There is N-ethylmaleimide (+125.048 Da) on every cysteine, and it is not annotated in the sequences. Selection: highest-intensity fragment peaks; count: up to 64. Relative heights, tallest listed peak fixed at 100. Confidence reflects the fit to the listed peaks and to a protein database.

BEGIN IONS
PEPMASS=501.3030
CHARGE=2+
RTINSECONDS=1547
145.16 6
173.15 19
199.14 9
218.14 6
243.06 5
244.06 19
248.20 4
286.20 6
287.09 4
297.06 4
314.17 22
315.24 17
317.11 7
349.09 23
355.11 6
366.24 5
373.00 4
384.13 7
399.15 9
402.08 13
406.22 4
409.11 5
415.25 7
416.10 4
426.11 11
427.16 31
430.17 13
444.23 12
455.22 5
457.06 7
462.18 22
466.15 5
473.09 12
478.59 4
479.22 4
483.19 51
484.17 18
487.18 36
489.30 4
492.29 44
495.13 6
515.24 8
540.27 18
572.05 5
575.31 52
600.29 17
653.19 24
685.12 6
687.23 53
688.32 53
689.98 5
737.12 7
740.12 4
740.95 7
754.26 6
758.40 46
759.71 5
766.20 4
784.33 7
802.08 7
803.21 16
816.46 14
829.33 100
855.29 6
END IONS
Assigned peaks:
m/z 173.15: b2
m/z 218.14: y2
m/z 244.06: b3
m/z 297.06: b4-H2O
m/z 317.11: y3
m/z 384.13: b5-H2O
m/z 402.08: b5
m/z 415.25: y9 2+
m/z 430.17: y4
m/z 487.18: y5
m/z 492.29: precursor-H2O 2+
m/z 515.24: b6
m/z 600.29: y6
m/z 687.23: y7
m/z 758.40: y8
m/z 784.33: b9
m/z 829.33: y9
Candidate: TAAASIGIVAK
Estimated probability: 0.99
Precursor error: -0.2 ppm; Explained intensity: 42%; Cleavages seen: 8 of 10; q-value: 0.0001; Order taken from the database: T1-A2, A10-K11

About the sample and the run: The digesting enzyme was trypsin. Fragmentation by CID; spectra measured on Orbitrap Fusion Lumos. The fragment scans are low resolution (about ±0.5 m/z).